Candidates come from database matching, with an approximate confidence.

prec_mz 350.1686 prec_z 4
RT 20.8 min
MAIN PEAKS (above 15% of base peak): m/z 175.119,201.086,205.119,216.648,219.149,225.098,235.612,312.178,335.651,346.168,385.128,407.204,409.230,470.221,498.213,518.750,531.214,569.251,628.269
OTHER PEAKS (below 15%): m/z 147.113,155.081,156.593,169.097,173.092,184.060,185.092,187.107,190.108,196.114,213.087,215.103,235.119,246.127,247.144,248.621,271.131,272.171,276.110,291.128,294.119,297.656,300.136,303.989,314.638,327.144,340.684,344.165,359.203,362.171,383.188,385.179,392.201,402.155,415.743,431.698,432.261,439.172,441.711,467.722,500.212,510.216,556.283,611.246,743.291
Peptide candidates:
  FVDPGSDRDPHR 0.99
Elemental formula: C59H88N20O20 | Precursor error: -2.2 ppm | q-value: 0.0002 | Source protein: Caveolin-2 (CAV2, Q66WT7) | Residues: 33-44 | Precursor neutral mass: 1396.645 Da | Residues whose order the peaks leave open: F1-V2, S6-D7, R8-D9
Explained peaks: {"y_3^2": 205.119, "int PGSDRD": 628.269, "a_2": 219.149, "y_2": 312.178, "y_1": 175.119, "y_9^3": 346.168, "y_8^2": 470.221, "y_3": 409.230, "y_9^2": 518.750, "b_2": 247.144, "y_7^2": 441.711, "y_5^2": 340.684, "b_3": 362.171, "y_2^2": 156.593, "y_3-NH3": 392.201}

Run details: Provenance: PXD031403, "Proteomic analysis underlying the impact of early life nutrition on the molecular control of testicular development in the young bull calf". The sample originates from Bos taurus. Testis tissue homogenized, digested with PreOmics iST kit; label-free DDA on Q Exactive HF-X with M-Class UPLC, C18 column, 85 min gradient. Sample details: material: testes parenchyma. The protein sample was treated with trypsin for digestion. Fragmentation was carried out by HCD.